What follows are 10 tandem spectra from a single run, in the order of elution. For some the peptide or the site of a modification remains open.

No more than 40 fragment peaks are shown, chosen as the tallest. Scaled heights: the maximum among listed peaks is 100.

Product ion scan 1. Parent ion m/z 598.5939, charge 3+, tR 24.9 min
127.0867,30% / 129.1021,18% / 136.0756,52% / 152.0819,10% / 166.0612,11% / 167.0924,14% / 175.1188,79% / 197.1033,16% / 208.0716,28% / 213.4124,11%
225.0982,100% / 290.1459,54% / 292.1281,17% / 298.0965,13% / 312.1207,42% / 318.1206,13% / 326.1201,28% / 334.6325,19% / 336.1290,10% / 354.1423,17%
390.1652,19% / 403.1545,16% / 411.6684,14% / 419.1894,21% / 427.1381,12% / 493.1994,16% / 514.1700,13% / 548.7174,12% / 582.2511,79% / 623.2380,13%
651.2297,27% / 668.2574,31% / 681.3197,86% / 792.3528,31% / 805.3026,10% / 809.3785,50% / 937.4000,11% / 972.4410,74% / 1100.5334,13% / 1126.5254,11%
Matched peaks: nothing assigned
Rank 1: no confident match

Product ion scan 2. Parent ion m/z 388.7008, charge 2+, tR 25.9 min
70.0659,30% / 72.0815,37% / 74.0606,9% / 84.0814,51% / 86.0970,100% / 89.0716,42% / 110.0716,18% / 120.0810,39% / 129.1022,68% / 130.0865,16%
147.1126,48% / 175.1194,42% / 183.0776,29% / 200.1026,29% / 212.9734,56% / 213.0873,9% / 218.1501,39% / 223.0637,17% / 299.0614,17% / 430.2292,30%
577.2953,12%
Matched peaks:
129.1022 → y1-18
84.0814 → imm. K-17
147.1126 → y1
120.0810 → imm. F
218.1501 → y2
430.2292 → y4
70.0659 → imm. P
183.0776 → b2-17
200.1026 → b2
130.0865 → y1-17
577.2953 → y5
Rank 1: AQFPDAK
Certainty: more likely than not, 80%
Other contenders: none

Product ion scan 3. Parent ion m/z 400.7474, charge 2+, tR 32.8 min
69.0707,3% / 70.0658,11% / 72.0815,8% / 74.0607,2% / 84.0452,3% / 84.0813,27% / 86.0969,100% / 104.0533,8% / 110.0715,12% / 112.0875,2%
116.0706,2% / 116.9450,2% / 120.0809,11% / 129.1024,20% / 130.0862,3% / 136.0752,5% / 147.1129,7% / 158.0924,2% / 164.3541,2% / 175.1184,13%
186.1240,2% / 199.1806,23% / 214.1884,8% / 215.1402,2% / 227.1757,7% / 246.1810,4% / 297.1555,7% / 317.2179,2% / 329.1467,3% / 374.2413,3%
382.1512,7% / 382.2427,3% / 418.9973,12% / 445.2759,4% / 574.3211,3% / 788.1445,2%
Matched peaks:
86.0969 → imm. L/I
84.0813 → imm. K-17
199.1806 → a2
129.1024 → y1-18
72.0815 → imm. V
227.1757 → b2
147.1129 → y1
246.1810 → y2
445.2759 → y5
574.3211 → y6
84.0452 → imm. E-18
130.0862 → y1-17
329.1467 → int. EAGA
374.2413 → y4
317.2179 → y3
Rank 1: LLEAGAVK
Certainty: highly likely, 95%
Other contenders: none

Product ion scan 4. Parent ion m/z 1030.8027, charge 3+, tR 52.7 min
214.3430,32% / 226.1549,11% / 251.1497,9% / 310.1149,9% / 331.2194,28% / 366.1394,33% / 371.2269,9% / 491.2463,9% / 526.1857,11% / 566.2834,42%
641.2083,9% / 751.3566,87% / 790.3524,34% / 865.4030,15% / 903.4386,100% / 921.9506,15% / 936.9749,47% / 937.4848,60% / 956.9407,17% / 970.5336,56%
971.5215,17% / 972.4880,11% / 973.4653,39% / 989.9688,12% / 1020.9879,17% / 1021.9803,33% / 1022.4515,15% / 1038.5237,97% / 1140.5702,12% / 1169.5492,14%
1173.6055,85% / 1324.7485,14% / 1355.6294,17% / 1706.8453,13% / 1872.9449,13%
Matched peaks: nothing assigned
Rank 1: not identified

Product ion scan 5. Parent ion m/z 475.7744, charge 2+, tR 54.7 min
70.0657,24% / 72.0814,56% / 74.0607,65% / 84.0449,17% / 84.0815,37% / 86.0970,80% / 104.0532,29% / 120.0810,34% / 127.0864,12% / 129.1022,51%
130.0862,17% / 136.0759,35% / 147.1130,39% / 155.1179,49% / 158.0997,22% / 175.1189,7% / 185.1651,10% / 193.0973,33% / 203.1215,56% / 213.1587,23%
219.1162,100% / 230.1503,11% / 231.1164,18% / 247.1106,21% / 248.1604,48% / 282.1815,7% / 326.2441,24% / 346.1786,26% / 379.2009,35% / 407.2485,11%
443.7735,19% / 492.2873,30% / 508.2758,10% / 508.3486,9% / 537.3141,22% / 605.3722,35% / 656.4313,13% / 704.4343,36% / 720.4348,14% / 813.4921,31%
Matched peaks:
86.0970 → imm. L/I
74.0607 → imm. T
129.1022 → y1-18
248.1604 → y2
147.1130 → y1
84.0815 → imm. K-17
379.2009 → y3
605.3722 → y5
492.2873 → y4
104.0532 → imm. M
346.1786 → b3
130.0862 → y1-17
230.1503 → y2-18
Rank 1: MLTILMTK
Certainty: highly likely, 90%
Other contenders: none

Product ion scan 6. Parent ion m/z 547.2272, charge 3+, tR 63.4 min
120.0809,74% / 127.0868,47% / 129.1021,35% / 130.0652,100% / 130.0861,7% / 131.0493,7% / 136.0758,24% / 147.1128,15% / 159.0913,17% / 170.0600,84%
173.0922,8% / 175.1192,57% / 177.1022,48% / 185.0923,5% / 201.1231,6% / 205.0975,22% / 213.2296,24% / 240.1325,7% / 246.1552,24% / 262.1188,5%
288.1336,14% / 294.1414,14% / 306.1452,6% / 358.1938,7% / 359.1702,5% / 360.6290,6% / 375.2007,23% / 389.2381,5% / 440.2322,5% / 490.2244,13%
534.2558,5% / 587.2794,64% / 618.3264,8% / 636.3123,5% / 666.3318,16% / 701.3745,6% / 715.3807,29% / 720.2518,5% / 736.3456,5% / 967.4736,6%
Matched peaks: nothing assigned
Rank 1: unknown

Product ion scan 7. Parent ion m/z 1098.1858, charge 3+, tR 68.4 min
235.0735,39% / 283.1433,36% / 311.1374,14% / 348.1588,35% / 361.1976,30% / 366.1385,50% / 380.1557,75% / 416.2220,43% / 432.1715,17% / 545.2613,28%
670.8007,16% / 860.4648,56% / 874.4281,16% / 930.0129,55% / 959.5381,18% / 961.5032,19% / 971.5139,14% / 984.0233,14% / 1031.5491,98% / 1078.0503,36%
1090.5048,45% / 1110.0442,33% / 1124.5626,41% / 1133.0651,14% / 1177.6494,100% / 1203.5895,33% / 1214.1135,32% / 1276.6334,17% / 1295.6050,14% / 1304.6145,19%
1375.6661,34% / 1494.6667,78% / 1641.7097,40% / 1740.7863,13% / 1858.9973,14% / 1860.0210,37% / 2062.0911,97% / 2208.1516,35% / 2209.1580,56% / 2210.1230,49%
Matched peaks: nothing assigned
Rank 1: unidentified

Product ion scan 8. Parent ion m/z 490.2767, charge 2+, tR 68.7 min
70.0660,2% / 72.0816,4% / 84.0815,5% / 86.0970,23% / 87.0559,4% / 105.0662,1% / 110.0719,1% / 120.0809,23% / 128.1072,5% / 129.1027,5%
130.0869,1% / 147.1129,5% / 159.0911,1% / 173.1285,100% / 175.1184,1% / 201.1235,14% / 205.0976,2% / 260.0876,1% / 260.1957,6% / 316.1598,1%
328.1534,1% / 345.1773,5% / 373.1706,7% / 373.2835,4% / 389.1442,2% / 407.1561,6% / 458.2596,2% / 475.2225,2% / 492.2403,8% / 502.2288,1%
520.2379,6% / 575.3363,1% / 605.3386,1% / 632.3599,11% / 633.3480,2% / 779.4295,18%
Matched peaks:
173.1285 → a2
120.0809 → imm. F
86.0970 → imm. L/I
779.4295 → y7
201.1235 → b2
632.3599 → y6
492.2403 → b5
373.1706 → int. GSDL
407.1561 → int. FGSD
260.1957 → y2
147.1129 → y1
84.0815 → imm. K-17
129.1027 → y1-18
373.2835 → y3
205.0976 → int. FG
575.3363 → y5
260.0876 → int. GSD
130.0869 → y1-17
Rank 1: SIFGSDLIK
Certainty: highly likely, 95%
Other contenders: none

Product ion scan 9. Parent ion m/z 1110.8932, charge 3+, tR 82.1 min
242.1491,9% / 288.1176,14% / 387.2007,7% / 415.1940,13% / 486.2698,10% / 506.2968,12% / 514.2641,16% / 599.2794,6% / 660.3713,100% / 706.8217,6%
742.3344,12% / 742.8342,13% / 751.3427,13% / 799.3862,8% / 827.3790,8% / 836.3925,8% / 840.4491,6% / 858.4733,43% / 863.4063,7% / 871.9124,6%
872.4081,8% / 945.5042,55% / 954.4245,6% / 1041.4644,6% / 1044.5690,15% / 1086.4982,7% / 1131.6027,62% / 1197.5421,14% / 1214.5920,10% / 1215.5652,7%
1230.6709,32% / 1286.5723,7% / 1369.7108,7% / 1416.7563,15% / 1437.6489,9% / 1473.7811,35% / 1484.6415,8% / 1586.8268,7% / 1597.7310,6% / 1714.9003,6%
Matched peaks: nothing assigned
Rank 1: unassigned

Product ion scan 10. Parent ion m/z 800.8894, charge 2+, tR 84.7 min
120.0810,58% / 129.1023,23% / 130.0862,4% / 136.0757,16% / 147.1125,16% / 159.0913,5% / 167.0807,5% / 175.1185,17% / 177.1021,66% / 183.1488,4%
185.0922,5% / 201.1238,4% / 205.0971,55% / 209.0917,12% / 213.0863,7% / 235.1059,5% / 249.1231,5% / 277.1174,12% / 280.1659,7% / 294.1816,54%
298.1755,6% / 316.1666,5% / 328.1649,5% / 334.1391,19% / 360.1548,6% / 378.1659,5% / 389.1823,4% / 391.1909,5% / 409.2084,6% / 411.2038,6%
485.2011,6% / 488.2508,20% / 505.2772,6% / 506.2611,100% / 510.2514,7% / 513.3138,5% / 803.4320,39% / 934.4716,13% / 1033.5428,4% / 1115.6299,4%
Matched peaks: nothing assigned
Rank 1: not identified

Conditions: The biological material was derived from Dreissena polymorpha. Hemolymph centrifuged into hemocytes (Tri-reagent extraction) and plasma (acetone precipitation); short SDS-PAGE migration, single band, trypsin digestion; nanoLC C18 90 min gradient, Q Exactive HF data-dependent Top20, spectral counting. Protease used: trypsin. MS instrument: Q Exactive HF.